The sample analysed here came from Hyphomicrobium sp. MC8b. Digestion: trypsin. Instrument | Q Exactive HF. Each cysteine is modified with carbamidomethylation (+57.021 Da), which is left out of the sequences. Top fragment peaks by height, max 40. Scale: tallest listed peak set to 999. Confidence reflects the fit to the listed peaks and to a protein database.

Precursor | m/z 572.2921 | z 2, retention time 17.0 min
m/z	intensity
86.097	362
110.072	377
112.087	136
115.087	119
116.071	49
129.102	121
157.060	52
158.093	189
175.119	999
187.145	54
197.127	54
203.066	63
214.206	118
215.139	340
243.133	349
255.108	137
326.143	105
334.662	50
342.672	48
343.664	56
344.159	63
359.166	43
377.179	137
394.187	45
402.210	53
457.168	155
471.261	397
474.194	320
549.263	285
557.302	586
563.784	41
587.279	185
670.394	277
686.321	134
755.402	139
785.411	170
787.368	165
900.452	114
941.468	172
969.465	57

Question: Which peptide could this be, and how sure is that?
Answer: SDRDIPVGER, probability 99%

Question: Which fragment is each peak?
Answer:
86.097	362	imm L/I
110.072	377	?
112.087	136	imm R-NH3
115.087	119	?
116.071	49	?
129.102	121	?
157.060	52	?
158.093	189	y1-NH3
175.119	999	y1
187.145	54	?
197.127	54	internal-PV
203.066	63	b2
214.206	118	?
215.139	340	?
243.133	349	?
255.108	137	?
326.143	105	?
334.662	50	?
342.672	48	b6 2+
343.664	56	?
344.159	63	y3-NH3
359.166	43	b3
377.179	137	?
394.187	45	?
402.210	53	?
457.168	155	b4-NH3
471.261	397	y8 2+
474.194	320	b4
549.263	285	?
557.302	586	y5
563.784	41	precursor-NH3 2+
587.279	185	b5
670.394	277	y6
686.321	134	?
755.402	139	?
785.411	170	y7
787.368	165	?
900.452	114	?
941.468	172	a9
969.465	57	b9